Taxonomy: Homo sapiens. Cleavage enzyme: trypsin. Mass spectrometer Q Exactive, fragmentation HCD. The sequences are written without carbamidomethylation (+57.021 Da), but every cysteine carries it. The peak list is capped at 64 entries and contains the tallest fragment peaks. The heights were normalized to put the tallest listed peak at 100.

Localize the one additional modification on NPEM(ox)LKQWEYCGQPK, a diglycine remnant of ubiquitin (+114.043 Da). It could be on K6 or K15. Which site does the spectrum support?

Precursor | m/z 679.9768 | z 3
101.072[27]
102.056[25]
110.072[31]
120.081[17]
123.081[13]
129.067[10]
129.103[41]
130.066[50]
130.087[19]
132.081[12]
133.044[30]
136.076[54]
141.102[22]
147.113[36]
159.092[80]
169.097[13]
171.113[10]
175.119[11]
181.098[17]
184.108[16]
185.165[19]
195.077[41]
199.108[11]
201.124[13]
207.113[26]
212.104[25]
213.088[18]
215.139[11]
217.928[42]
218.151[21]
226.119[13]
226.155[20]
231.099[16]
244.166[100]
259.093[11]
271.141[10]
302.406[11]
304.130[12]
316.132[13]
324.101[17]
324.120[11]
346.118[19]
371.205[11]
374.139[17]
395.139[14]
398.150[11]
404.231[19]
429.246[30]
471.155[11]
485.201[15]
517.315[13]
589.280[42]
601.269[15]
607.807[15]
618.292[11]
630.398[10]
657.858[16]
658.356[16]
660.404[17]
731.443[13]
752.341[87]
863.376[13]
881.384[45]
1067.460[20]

y2 at 244.166, y6 at 752.341 and y7 at 881.384 can be matched with the modification on K6, but not with it on K15. The modification lies on K6, hence NPEM(ox)LK(gg)QWEYCGQPK.

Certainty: 99%
Peaks accounted for: {"101.072": "immonium Q", "102.056": "immonium E", "129.103": "y1-H2O", "130.087": "y1-NH3", "133.044": "immonium C(cam)", "136.076": "immonium Y", "147.113": "y1", "159.092": "immonium W", "184.108": "a2", "195.077": "b2-NH3", "212.104": "b2", "226.119": "QP internal", "226.155": "y2-H2O", "244.166": "y2", "316.132": "WE internal", "324.101": "YC internal", "324.120": "b3-NH3", "346.118": "CGQ internal", "371.205": "K(gg)Q internal", "374.139": "PEM(ox) internal", "429.246": "y4", "471.155": "b4-NH3", "589.280": "y5", "601.269": "b5", "752.341": "y6", "863.376": "y7-H2O", "881.384": "y7", "1067.460": "y8"}